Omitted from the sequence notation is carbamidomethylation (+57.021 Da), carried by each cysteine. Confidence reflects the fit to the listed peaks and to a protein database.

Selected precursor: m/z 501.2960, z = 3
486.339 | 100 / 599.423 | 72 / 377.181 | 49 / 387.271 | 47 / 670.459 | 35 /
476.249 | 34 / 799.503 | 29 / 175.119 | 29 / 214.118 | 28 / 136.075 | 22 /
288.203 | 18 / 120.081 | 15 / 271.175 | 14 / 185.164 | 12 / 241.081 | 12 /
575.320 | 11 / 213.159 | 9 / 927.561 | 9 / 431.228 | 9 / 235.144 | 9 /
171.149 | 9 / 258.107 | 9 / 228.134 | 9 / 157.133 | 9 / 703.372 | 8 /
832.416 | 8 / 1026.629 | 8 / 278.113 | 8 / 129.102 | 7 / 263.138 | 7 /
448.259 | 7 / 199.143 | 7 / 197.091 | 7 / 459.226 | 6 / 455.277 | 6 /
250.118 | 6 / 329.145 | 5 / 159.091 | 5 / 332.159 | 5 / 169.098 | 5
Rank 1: VNYVVQEAIVVIR (confidence 99%)
Modified residues: none; Chemical formula: C69H116N18O19; Monoisotopic mass: 1500.8664 Da; Bond coverage: 11 of 12; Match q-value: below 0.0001; From protein: AP-2 complex subunit beta (Ap2b1, Q9DBG3); Location: 403-415; Species: Mus musculus
Marked peaks: 136.08 is imm. Y, 171.15 is int(VV-CO), 175.12 is y1, 185.16 is int(IV-CO), 197.09 is b2-NH3, 199.14 is int(VV), 213.16 is int(IV), 214.12 is b2, 228.13 is int(VQ), 235.14 is int(YV-CO), 250.12 is int(NY-CO), 258.11 is int(QE), 263.14 is int(YV), 271.18 is y2-NH3, 278.11 is int(NY), 288.20 is y2, 329.15 is int(QEA), 377.18 is b3, 387.27 is y3, 455.28 is y8-H2O^2, 459.23 is b4-NH3, 476.25 is b4, 486.34 is y4, 575.32 is b5, 599.42 is y5, 670.46 is y6, 703.37 is b6, 799.50 is y7, 832.42 is b7, 927.56 is y8, 1026.63 is y9

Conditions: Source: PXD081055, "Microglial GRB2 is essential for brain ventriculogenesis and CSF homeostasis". Species of origin: Mus musculus. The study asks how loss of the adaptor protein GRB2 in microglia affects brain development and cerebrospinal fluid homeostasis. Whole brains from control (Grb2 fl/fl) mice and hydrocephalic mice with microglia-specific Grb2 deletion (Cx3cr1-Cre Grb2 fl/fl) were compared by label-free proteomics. Conditions of this sample: material: whole brain; genotype: wild type (Grb2 fl/fl control). Proteolysis was carried out with trypsin. Fragmentation was carried out by HCD, with Q Exactive Plus as the instrument.